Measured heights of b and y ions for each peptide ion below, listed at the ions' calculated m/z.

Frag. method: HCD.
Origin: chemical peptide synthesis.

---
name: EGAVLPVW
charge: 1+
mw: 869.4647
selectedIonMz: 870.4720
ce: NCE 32
MZ: [205.10,258.11,304.17,357.18,401.22,470.26,514.30,567.31]
rel: [0.170,0.290,0.210,0.330,1.000,0.080,0.160,0.030]
assignment: ["y1","b3","y2","b4","y3","b5","y4","b6"]

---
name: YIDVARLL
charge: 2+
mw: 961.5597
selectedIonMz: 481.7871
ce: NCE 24
MZ: [132.10,245.19,277.15,359.70,392.18,400.26,401.29,416.24,472.32,491.25,571.39,686.42,718.39,799.50]
rel: [0.010,0.010,0.370,0.010,0.140,0.020,0.030,0.010,0.160,0.020,0.120,1.000,0.010,0.060]
assignment: ["y1","y2","b2","b6++","b3","y7++","y3","b7++","y4","b4","y5","y6","b6","y7"]

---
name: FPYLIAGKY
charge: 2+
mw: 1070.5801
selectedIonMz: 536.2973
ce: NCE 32
MZ: [182.08,245.13,310.18,367.20,408.19,438.23,462.76,521.28,551.32,634.36,664.40,705.40,762.42,827.47,890.51,924.52]
rel: [0.270,0.410,0.190,0.370,0.260,0.560,1.000,0.290,0.560,0.080,0.580,0.070,0.040,0.730,0.060,0.320]
assignment: ["y1","b2","y2","y3","b3","y4","y8++","b4","y5","b5","y6","b6","b7","y7","b8","y8"]

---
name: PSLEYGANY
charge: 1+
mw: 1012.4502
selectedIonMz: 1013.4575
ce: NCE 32
MZ: [182.08,185.09,296.12,298.18,367.16,424.18,427.22,587.25,590.28,647.30,716.29,718.34,829.37,832.38]
rel: [0.020,0.350,0.190,0.360,0.040,0.040,1.000,0.150,0.250,0.100,0.020,0.160,0.020,0.090]
assignment: ["y1","b2","y2","b3","y3","y4","b4","y5","b5","b6","y6","b7","y7","b8"]

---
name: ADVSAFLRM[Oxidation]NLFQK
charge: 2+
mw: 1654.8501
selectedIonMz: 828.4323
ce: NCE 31
MZ: [147.11,187.07,275.17,286.14,373.17,422.24,444.21,535.32,561.27,591.28,606.83,617.82,642.35,649.37,685.87,735.40,860.46,952.50,1065.59,1121.54,1212.66,1234.62,1283.69,1370.72,1381.69,1509.75]
rel: [0.571,0.143,0.643,0.286,0.214,0.643,0.143,0.143,0.286,0.143,0.143,0.286,0.143,0.071,0.214,1.000,0.143,0.143,0.143,0.286,0.143,0.500,0.071,0.071,0.571,0.214]
assignment: ["y1","b2","y2","b3","b4","y3","b5","y4","b10++","b6","y9++","b11++","y10++","y5","y11++","y12++","b8","y7","y8","b10","y9","b11","y10","y11","b12","b13"]

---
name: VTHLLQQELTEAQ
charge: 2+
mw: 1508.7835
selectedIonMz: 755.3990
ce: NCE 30
MZ: [147.08,201.12,218.11,338.18,347.16,410.74,448.20,451.27,475.26,531.80,561.29,564.35,582.32,646.85,682.36,692.41,820.47,949.51,1062.59,1163.64,1292.68,1363.72]
rel: [1.000,0.030,0.530,0.130,0.040,0.020,0.080,0.190,0.150,0.050,0.040,0.160,0.100,0.040,0.060,0.170,0.160,0.350,0.200,0.090,0.090,0.130]
assignment: ["y1","b2","y2","b3","y3","b7++","y4","b4","b8++","b9++","y5","b5","b10++","b11++","b12++","b6","b7","b8","b9","b10","b11","b12"]

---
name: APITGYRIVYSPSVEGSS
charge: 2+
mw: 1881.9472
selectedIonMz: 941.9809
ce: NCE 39
MZ: [106.05,169.10,193.08,250.10,282.18,379.15,383.23,440.25,486.29,567.82,603.31,611.33,662.30,749.33,759.41,872.50,971.57,1124.55,1134.63,1221.66,1280.65,1405.75,1500.73,1504.82,1601.78,1633.86,1690.88,1714.86]
rel: [0.190,1.000,0.330,0.050,0.190,0.100,0.160,0.050,0.080,0.030,0.060,0.040,0.140,0.030,0.520,0.240,0.440,0.130,0.400,0.520,0.040,0.270,0.080,0.040,0.100,0.040,0.020,0.040]
assignment: ["y1","b2","y2","y3","b3","y4","b4","b5","b9++","b10++","b6","b11++","y7","y8","b7","b8","b9","y11","b10","b11","y12","b13","y14","b14","y15","b15","b16","y16"]

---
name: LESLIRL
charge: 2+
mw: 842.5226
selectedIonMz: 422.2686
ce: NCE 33
MZ: [243.13,288.20,330.17,401.29,514.37,601.40,712.44,730.45]
rel: [0.180,0.090,0.040,0.130,0.090,1.000,0.110,0.350]
assignment: ["b2","y2","b3","y3","y4","y5","b6","y6"]

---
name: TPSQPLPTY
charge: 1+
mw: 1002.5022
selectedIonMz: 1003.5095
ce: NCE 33
MZ: [199.11,283.13,286.14,380.18,414.20,511.25,590.32,624.34,718.38]
rel: [0.420,0.130,0.060,1.000,0.500,0.160,0.150,0.220,0.010]
assignment: ["b2","y2","b3","y3","b4","b5","y5","b6","y6"]